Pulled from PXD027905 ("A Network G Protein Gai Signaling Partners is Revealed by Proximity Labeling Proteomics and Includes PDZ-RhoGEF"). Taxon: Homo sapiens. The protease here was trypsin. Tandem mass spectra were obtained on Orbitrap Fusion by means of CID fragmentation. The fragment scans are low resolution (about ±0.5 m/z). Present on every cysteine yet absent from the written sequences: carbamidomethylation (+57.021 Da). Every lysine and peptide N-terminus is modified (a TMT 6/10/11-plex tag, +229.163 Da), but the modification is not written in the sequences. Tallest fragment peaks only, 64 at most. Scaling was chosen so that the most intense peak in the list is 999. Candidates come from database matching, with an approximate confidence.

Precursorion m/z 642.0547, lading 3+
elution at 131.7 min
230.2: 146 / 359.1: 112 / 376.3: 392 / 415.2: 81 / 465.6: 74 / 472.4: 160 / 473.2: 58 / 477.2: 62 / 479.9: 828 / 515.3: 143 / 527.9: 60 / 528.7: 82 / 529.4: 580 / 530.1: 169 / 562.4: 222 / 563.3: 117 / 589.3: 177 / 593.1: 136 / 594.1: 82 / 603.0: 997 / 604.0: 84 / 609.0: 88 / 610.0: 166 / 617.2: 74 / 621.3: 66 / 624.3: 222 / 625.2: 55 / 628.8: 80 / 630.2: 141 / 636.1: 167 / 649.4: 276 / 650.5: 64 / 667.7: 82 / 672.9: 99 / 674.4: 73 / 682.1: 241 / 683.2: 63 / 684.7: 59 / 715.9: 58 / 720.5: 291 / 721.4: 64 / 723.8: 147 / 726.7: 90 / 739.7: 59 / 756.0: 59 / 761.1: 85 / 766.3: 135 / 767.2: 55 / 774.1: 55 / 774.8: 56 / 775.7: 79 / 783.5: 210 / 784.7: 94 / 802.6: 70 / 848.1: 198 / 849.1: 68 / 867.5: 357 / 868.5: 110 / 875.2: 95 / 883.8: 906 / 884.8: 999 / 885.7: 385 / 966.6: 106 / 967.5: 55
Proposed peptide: ELKEVFASWK
Match probability: 99%
Other contenders: nothing close
Modified residues: only the fixed ones
Calculated mass: 1923.1438 Da
Share of listed intensity explained: 45%
Cleavages seen: 8 of 9
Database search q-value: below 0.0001
Protein: Ras GTPase-activating protein nGAP (RASAL2, Q9UJF2)
Organism: Homo sapiens
Precursor neutral mass: 1923.142 Da
Residues the ladder does not order: K3-E4
Fragment annotation: y1 = 376.3; b2 = 472.4; b4++ = 479.9; b5++ = 529.4; y2 = 562.4; b6++ = 603.0; p-H2O+++ = 636.1; y3 = 649.4; y3 isotope = 650.5; b8-H2O++ = 672.9; b8++ = 682.1; y4 = 720.5; y4 isotope = 721.4; y9++ = 783.5; y5 = 867.5; y5 isotope = 868.5; y6 = 966.6; y6 isotope = 967.5